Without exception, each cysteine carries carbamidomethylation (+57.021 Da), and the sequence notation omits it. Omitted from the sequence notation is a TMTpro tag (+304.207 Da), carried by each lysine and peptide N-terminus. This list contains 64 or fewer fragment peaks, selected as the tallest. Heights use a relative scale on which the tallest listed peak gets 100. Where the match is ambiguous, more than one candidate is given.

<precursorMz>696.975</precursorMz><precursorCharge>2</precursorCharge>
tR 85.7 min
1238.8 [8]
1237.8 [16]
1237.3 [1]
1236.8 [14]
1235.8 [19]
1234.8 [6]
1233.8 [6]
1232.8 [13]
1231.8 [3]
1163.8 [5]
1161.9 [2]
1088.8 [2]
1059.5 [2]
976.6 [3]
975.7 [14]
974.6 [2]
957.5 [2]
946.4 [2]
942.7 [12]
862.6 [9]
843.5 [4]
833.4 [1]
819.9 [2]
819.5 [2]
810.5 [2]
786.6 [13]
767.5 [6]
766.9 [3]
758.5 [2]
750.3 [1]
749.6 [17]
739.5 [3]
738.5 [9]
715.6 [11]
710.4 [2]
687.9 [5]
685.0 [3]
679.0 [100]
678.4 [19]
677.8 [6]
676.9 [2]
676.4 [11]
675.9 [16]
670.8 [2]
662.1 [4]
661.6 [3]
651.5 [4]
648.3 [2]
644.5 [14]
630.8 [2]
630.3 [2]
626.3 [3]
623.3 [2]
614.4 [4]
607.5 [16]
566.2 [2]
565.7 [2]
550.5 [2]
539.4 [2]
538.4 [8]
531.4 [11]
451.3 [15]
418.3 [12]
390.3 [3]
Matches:
  LLLAAGVK (secure, 99%)
Molecular formula: C53[13C]14H119N11[15N]4O15
Monoisotopic mass: 1391.9361 Da
Backbone bonds with an ion: 7 of 7
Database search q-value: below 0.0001
Measured neutral mass: 1391.935 Da
Peak labels:
390.3 → a1
418.3 → b1
451.3 → y1
531.4 → b2
550.5 → y2
607.5 → y3
644.5 → b3
678.4 → y4
687.9 → precursor-H2O++
715.6 → b4
749.6 → y5
786.6 → b5
843.5 → b6
862.6 → y6
942.7 → b7
975.7 → y7
976.6 → y7 isotope

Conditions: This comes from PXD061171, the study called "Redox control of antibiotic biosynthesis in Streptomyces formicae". The specimen is from Streptomyces formicae. Conditions of this sample: material: whole-cell biomass; medium: SFM agar; time: 5 days growth. Proteolytic enzyme: trypsin. The measurements used Orbitrap Eclipse as the mass spectrometer and CID for fragmentation. MS2 resolution: low (0.5 m/z tolerance).